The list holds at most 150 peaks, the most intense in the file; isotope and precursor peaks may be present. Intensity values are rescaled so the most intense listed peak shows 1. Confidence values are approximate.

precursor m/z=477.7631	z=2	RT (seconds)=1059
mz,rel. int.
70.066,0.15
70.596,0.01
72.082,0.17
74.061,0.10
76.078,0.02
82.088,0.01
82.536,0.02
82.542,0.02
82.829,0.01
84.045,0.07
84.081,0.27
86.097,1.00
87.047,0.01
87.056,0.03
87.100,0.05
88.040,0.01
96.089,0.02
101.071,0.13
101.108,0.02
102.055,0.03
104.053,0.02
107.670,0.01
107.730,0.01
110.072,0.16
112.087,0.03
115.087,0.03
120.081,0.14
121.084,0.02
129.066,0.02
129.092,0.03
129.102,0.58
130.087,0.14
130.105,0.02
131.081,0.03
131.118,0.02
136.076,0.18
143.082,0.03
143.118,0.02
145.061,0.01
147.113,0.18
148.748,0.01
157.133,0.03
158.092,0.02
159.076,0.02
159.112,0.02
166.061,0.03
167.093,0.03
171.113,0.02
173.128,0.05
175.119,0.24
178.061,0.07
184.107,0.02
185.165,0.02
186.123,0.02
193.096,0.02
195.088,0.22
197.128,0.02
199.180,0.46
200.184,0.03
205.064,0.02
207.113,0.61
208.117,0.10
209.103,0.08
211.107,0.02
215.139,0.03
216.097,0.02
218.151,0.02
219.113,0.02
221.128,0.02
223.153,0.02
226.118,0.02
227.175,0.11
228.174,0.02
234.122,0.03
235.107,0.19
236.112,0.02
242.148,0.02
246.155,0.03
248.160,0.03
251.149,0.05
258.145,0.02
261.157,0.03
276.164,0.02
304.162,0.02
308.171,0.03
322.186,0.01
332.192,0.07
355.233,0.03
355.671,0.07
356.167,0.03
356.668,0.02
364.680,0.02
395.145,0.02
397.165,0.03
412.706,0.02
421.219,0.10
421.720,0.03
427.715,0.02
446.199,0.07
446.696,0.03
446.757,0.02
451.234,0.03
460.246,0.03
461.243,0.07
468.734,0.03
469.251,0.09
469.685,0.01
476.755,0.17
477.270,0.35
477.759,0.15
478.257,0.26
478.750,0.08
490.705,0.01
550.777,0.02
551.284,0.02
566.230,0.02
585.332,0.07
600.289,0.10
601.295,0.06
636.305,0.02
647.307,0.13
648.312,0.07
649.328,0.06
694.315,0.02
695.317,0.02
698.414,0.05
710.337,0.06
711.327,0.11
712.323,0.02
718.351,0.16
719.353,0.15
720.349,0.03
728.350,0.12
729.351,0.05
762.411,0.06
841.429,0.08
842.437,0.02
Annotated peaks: 86.097 L/I immonium; 129.102 y1-H2O; 199.180 a2; 84.081 K-NH3 immonium; 147.113 y1; 110.072 H immonium; 477.759 precursor²⁺; 130.087 y1-NH3; 101.071 Q immonium; 728.350 y6; 227.175 b2; 711.327 y6-NH3; 421.219 y7²⁺; 600.289 y5; 469.251 y4; 841.429 y7; 84.045 Q-NH3 immonium; 332.192 y3; 601.295 y5 13C; 729.351 y6 13C; 87.100 L/I immonium 13C; 87.056 N immonium; 356.167 y6-NH3²⁺; 421.720 y7²⁺ 13C; 355.233 b3; 261.157 y2; 397.165 int QMH; 200.184 a2 13C; 356.668 y6-NH3²⁺ 13C; 130.105 y1-H2O 13C; 842.437 y7 13C; 104.053 M immonium; 412.706 y7-NH3²⁺; 364.680 y6²⁺; 101.108 K immonium
Top candidate: ILQMHANK
How sure: secure, 99%
Mods: none | Molecular formula: C41H71N13O11S | Calculated monoisotopic mass: 953.5117 Da | Mass error: -0.0 ppm | Share of listed intensity explained: 44% | Bond coverage: 7 of 7 | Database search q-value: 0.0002 | Neutral mass: 953.512 Da | Stretches of unproven order: none

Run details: Protein digestion was performed with trypsin.